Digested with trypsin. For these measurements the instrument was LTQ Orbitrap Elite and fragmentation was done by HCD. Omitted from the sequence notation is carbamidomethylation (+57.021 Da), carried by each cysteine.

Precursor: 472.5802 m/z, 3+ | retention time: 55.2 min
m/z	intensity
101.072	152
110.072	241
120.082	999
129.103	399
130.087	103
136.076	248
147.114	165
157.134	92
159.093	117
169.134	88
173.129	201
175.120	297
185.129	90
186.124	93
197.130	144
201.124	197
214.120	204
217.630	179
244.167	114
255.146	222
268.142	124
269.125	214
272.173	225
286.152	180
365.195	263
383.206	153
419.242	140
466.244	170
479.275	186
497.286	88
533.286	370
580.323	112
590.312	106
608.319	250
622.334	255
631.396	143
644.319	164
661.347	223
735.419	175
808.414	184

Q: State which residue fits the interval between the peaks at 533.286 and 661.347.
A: Observed 128.061, residue mass 128.059, matched to glutamine (Q).

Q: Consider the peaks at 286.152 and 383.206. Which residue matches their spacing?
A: Difference 97.054, in line with proline (P) (residue mass 97.053).

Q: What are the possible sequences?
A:
  ERPPQFQNFPR 99%

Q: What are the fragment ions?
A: immonium Q (101.072), immonium F (120.082), y(1)+ (175.120), y(2)-NH3+ (255.146), b(2)-H2O+ (268.142), b(2)-NH3+ (269.125), y(2)+ (272.173), b(2)+ (286.152), b(3)-H2O+ (365.195), b(3)+ (383.206), y(3)+ (419.242), internal RPPQ (479.275), y(4)+ (533.286), a(5)+ (580.323), b(5)-H2O+ (590.312), b(5)+ (608.319), y(5)-NH3+ (644.319), y(5)+ (661.347), y(6)+ (808.414)